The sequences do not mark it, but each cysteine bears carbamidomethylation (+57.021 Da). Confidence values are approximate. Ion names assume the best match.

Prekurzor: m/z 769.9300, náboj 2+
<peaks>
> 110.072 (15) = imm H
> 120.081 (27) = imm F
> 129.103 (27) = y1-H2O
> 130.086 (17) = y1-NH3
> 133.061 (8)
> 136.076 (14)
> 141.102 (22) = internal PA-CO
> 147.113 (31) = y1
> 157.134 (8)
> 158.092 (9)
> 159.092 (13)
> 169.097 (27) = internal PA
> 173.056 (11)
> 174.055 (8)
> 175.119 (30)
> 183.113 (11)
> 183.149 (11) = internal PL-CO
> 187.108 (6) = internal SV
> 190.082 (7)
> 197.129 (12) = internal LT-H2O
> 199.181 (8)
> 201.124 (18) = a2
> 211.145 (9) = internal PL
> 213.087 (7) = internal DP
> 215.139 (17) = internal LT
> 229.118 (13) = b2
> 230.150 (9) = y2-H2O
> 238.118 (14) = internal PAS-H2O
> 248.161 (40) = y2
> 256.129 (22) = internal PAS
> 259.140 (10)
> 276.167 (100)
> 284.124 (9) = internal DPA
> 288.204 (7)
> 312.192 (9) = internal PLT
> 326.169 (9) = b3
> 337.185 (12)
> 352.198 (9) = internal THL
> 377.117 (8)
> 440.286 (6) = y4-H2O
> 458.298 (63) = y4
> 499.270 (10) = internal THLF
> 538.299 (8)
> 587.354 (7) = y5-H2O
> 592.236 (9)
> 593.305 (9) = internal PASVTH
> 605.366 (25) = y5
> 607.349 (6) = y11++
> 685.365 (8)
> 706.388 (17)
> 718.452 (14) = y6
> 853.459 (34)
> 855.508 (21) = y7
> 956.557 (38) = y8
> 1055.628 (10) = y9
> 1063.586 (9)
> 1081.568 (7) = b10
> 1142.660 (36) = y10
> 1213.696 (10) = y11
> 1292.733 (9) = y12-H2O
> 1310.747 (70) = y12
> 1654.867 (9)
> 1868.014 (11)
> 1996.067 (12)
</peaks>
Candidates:
#1 LDPASVTHLFPLTK (confident)
Modified residues: none | Calculated monoisotopic mass: 1537.8504 Da | Precursor error: -3.2 ppm | Bond coverage: 11 of 13

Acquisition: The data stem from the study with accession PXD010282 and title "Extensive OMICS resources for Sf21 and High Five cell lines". Organisms in this study: Spodoptera frugiperda and Trichoplusia ni. The sample: strain: Sf21; material: cells; extract: tryptic peptides, high pH reversed-phase prefractionated; method: MaxQuant Andromeda peak list, HCD FTMS. Peptides were produced with trypsin as the protease. Peaks come from MaxQuant's processed lists, in which most multiply charged fragments are given as 1+.